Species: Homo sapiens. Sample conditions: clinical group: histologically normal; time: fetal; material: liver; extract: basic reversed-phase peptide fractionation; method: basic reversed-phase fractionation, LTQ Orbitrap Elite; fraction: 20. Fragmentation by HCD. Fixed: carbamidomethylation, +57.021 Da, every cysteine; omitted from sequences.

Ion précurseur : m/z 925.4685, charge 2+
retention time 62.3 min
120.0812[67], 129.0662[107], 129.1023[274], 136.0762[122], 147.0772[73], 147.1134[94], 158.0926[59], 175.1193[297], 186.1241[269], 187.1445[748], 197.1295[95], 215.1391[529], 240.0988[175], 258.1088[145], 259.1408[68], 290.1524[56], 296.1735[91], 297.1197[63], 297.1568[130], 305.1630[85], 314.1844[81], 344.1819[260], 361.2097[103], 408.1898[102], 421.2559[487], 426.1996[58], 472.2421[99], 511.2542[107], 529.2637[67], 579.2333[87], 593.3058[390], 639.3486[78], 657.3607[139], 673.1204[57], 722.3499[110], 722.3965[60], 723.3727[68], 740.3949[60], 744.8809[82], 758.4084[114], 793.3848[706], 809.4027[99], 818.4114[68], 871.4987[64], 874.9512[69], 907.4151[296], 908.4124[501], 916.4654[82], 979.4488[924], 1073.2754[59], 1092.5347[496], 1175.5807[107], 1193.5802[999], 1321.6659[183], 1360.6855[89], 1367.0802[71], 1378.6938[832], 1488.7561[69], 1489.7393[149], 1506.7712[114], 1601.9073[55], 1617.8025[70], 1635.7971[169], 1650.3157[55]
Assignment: TLEQGKTLADAEGDVFR
Reliability: 0.99
Monoisotopic mass: 1848.9218 Da | Mass error: +0.4 ppm | Bond coverage: 14 of 16 | From protein: Methylmalonate-semialdehyde/malonate-semialdehyde dehydrogenase [acylating], mitochondrial (ALDH6A1, Q02252) | Location: 124-140 | Taxon: Homo sapiens | Measured neutral mass: 1848.922 Da
Assignments: immonium F = 120.0812, y1-NH3 = 158.0926, y1 = 175.1193, internal GK = 186.1241, a2 = 187.1445, b2-H2O = 197.1295, b2 = 215.1391, internal EQ-H2O = 240.0988, internal EQ = 258.1088, y2-NH3 = 305.1630, internal QGK = 314.1844, b3 = 344.1819, y3 = 421.2559, b4 = 472.2421, b5-H2O = 511.2542, b5 = 529.2637, y5 = 593.3058, b6-H2O = 639.3486, b6 = 657.3607, y6 = 722.3499, b7-H2O = 740.3949, y14-H2O^2+ = 744.8809, b7 = 758.4084, y7 = 793.3848, y15-H2O^2+ = 809.4027, y15^2+ = 818.4114, b8 = 871.4987, y16^2+ = 874.9512, y8 = 908.4124, precursor-H2O^2+ = 916.4654, y9 = 979.4488, y10 = 1092.5347, y11-H2O = 1175.5807, y11 = 1193.5802, y12 = 1321.6659, y13-H2O = 1360.6855, y13 = 1378.6938, y14-H2O = 1488.7561, y14-NH3 = 1489.7393, y14 = 1506.7712, y15-H2O = 1617.8025, y15 = 1635.7971